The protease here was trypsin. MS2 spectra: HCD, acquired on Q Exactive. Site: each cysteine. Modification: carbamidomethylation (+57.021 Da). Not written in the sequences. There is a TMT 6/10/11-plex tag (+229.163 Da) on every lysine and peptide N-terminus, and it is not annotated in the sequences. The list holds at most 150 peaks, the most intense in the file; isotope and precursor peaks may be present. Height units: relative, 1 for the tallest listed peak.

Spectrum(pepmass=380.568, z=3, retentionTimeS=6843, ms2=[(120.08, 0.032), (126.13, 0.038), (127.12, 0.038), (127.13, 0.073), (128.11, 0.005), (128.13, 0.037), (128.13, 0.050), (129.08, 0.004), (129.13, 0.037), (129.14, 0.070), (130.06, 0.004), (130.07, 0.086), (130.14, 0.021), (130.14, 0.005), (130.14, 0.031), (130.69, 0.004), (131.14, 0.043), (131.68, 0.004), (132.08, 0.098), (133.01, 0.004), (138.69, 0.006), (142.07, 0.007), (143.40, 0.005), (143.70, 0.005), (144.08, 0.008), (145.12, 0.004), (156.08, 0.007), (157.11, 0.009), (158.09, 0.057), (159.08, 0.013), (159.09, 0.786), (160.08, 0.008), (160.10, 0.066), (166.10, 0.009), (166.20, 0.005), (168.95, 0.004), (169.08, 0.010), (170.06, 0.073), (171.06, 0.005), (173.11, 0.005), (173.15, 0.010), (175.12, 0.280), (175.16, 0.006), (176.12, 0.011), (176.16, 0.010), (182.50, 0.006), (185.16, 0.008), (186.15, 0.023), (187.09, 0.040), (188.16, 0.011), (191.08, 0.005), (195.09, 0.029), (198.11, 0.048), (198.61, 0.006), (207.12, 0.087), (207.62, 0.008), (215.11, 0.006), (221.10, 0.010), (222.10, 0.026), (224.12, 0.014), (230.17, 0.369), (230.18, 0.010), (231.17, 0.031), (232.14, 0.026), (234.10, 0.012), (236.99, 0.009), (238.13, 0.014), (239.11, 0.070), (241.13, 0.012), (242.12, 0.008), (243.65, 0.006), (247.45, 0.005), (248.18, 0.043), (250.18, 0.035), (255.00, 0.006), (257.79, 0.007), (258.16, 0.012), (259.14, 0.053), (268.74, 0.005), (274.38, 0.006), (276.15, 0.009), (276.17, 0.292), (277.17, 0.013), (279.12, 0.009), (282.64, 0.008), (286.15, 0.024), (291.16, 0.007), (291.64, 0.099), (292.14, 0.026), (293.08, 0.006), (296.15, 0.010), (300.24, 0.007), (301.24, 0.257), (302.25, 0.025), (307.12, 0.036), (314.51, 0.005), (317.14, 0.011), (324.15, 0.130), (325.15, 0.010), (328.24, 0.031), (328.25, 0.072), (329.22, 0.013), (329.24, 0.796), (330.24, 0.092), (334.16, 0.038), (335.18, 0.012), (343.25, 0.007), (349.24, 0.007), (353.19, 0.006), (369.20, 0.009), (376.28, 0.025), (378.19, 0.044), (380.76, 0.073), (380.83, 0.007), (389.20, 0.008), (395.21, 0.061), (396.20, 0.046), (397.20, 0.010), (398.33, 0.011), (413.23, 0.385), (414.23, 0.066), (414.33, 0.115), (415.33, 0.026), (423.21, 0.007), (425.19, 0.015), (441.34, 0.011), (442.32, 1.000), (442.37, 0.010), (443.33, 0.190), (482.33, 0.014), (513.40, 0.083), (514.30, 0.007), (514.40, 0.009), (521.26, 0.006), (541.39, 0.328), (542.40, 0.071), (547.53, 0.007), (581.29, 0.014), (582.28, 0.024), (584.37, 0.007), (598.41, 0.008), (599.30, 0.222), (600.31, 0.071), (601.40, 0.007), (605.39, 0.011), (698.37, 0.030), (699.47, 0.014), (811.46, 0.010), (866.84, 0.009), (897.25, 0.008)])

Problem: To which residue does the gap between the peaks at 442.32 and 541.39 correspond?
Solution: Spacing 99.07 -> valine (V), residue mass 99.07.

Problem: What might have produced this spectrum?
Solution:
#1 VLVWHTR | confident, 99%

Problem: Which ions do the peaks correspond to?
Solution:
- reporter ion, 126.13
- reporter ion, 127.12
- reporter ion, 127.13
- reporter ion, 128.13
- reporter ion, 128.13
- reporter ion, 129.13
- reporter ion, 129.14
- reporter ion, 130.14
- reporter ion, 130.14
- reporter ion, 130.14
- reporter ion, 131.14
- y1-H2O+, 157.11
- y1-NH3+, 158.09
- imm(W), 159.09
- imm(W) iso1, 160.10
- y1+, 175.12
- y1+ iso1, 176.12
- y3-H2O++, 198.11
- y3-H2O++ iso1, 198.61
- y3++, 207.12
- y3++ iso1, 207.62
- int HT-H2O, 221.10
- whole tag, 230.17
- whole tag iso1, 231.17
- int HT, 239.11
- y2-H2O+, 258.16
- y2-NH3+, 259.14
- y2+, 276.17
- y2+ iso1, 277.17
- y4-NH3++, 291.64
- y4-NH3++ iso1, 292.14
- int WH-CO, 296.15
- a1+, 301.24
- a1+ iso1, 302.25
- int WH, 324.15
- int WH iso1, 325.15
- b1+, 329.24
- b1+ iso1, 330.24
- y3-H2O+, 395.21
- y3-NH3+, 396.20
- y3-NH3+ iso1, 397.20
- y3+, 413.23
- y3+ iso1, 414.23
- a2+, 414.33
- a2+ iso1, 415.33
- int VWH, 423.21
- int WHT, 425.19
- b2+, 442.32
- b2+ iso1, 443.33
- a3+, 513.40
- a3+ iso1, 514.40
- b3+, 541.39
- b3+ iso1, 542.40
- y4-H2O+, 581.29
- y4-NH3+, 582.28
- y4+, 599.30
- y4+ iso1, 600.31
- y5+, 698.37
- y6+, 811.46

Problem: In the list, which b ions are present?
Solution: b1, b2 and b3.

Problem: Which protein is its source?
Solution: Galactosylgalactosylxylosylprotein 3-beta-glucuronosyltransferase 2 (B3GAT2, Q9NPZ5), residues 296 to 302 (other genes whose proteins hold it: 1).

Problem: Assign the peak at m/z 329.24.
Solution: m/z 329.24 = b1+; the first residue (V), charge 1+.

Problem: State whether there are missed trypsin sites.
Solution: It has none.